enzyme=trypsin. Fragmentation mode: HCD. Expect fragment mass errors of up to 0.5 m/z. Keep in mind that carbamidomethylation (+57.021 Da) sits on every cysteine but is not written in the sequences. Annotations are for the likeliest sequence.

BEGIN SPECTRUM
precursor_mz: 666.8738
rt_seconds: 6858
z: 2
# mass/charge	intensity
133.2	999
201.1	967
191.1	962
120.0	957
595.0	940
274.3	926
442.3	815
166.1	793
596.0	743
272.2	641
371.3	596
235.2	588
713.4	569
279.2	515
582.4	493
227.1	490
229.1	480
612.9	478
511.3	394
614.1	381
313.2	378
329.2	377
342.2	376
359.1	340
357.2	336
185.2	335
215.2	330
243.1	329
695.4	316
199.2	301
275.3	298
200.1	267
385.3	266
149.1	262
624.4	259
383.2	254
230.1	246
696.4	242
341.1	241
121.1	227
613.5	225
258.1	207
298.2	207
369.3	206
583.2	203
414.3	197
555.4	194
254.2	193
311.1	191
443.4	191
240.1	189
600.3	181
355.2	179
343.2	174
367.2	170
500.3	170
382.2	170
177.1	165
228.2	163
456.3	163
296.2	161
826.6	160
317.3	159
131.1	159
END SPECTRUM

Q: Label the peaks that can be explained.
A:
* 166.1 = y1
* 279.2 = y2
* 243.1 = b2
* 371.3 = b3
* 442.3 = b4
* 555.4 = b5
* 713.4 = b7
* 826.6 = b8
* 624.4 = b6-H2O
* 695.4 = b7-H2O
* 215.2 = a2
* 414.3 = a4
* 120.0 = Imm-F
* 443.4 = b4 13C

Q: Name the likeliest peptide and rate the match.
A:
1) LEQAISALIDLF [99%]

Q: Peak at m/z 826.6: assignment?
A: Ion b8 is the peak at m/z 826.6: the first 8 residues (LEQAISAL), charge 1+.

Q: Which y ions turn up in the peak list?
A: y1 and y2.